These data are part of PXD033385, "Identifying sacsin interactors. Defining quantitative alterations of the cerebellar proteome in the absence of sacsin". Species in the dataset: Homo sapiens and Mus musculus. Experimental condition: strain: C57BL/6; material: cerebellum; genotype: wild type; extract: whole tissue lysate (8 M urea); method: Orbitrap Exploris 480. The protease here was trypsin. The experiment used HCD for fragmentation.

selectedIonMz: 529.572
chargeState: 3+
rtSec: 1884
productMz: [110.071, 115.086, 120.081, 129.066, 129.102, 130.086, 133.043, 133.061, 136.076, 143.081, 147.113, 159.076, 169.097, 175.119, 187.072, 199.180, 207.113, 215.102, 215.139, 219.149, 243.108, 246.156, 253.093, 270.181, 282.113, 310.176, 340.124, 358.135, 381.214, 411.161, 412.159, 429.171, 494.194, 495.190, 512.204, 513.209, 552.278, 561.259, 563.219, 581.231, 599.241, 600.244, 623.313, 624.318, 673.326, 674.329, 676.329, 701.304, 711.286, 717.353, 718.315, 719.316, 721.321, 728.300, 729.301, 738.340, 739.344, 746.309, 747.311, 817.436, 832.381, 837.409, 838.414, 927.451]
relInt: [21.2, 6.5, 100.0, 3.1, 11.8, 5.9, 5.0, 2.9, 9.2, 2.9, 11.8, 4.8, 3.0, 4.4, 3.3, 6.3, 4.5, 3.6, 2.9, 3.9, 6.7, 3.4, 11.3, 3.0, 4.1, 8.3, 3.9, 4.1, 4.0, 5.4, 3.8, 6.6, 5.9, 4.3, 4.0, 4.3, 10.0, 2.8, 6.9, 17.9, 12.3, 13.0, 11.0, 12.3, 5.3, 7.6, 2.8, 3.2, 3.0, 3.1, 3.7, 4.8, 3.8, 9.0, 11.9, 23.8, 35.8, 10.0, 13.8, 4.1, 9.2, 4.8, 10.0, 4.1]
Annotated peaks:
175.119,y1
246.156,y2
927.451,y8
143.081,b2
739.344,y6-NH3
115.086,a2
110.071,H immonium
133.043,C(cam) immonium
Assignment: AAC[Carbamidomethyl]DEINGHLMEAR
Estimated confidence: 90%
Mods: carbamidomethylation on C3; Formula: C63H103N21O23S2; Monoisotopic mass: 1585.6977 Da; Share of listed intensity explained: 15%; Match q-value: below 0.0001; Protein match: Nesprin-1 (Syne1, Q6ZWR6); Residues the ladder does not order: C3-I6, N7-E12